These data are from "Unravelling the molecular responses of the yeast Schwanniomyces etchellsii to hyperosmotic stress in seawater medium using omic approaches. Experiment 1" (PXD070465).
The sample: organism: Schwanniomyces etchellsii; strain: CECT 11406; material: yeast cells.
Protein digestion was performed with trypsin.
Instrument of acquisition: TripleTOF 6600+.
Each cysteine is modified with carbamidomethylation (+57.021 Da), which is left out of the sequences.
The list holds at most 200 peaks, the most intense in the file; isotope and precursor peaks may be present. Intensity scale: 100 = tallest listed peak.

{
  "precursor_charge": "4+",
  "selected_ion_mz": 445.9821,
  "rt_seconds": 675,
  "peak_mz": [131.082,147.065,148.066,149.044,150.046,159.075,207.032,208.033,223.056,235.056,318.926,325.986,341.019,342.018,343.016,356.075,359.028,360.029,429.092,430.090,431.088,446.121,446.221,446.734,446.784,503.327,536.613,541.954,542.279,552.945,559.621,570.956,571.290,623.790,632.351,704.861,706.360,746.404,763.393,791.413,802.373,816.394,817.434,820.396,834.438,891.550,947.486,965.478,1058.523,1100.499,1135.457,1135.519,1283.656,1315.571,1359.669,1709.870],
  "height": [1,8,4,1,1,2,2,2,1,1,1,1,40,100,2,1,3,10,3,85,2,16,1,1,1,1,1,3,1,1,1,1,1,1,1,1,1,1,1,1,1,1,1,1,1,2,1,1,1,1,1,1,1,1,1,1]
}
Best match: ASTLKGFENSNEDLKK
Reliability: highly likely
Modified residues: none; Molecular formula: C76H125N21O28; Mass error: -0.6 ppm; Backbone bonds with an ion: 7 of 15; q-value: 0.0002; Neutral mass: 1779.899 Da; Order not fixed by the main ion series: T3-L4, K5-E8, N9-S10, D13-K16
Peak assignments: 131.082 a2, 159.075 b2, 503.327 y4, 632.351 y5, 704.861 y12++, 746.404 y6, 816.394 y7-NH3, 834.438 b8, 947.486 y8, 1058.523 y9-H2O, 1709.870 y15